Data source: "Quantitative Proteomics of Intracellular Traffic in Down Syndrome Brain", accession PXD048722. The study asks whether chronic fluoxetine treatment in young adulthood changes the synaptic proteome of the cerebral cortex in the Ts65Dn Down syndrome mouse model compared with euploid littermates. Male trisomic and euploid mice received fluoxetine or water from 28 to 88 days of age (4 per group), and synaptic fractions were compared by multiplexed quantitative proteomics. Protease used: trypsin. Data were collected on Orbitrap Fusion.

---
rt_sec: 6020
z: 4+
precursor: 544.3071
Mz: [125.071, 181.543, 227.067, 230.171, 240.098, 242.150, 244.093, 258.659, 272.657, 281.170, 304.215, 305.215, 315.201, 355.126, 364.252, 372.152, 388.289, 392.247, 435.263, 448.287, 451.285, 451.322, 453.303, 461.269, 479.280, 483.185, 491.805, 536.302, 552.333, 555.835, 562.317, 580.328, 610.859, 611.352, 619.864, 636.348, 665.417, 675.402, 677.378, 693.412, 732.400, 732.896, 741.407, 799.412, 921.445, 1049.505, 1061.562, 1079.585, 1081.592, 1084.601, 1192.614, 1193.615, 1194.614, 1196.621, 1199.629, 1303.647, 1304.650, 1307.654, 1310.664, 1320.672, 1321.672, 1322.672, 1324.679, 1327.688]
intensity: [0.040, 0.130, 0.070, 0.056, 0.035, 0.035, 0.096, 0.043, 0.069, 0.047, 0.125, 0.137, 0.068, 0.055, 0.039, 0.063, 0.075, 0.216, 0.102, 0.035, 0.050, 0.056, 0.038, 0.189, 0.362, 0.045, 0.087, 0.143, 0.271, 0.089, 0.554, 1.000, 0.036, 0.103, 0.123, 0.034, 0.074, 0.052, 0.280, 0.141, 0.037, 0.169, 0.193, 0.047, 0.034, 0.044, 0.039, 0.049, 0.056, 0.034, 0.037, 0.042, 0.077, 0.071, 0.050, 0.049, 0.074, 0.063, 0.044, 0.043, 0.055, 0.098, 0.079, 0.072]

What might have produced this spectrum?
[TMTpro]-SSTIQDQQLFDRK[TMTpro] 0.99

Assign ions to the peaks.
b3 = 580.328; b3-H2O = 562.317; b2 = 479.280; y8^2 = 677.378; a3 = 552.333; b1 = 392.247; y9^2 = 741.407; b2-H2O = 461.269; y9-NH3^2 = 732.896; b4 = 693.412; cleaved tag = 305.215; y2^2 = 304.215; y7^2 = 619.864; y7-NH3^2 = 611.352; y4^2 = 435.263; internal QD = 244.093; y6^2 = 555.835; y5^2 = 491.805; a4 = 665.417; internal QDQ = 372.152; y1 = 451.322; b4-H2O = 675.402; a2 = 451.285; b8 13C = 1193.615; a1 = 364.252; y9-H2O^2 = 732.400; b8 = 1192.614; y7-H2O^2 = 610.859; internal IQ = 242.150

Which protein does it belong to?
Actin-binding protein WASF1 (Wasf1, Q8R5H6), residues 103 to 115.

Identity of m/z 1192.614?
For m/z 1192.614, the assignment is b8: the first 8 residues (SSTIQDQQ), charge 1+.

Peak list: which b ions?
b1, b2, b3, b4 and b8.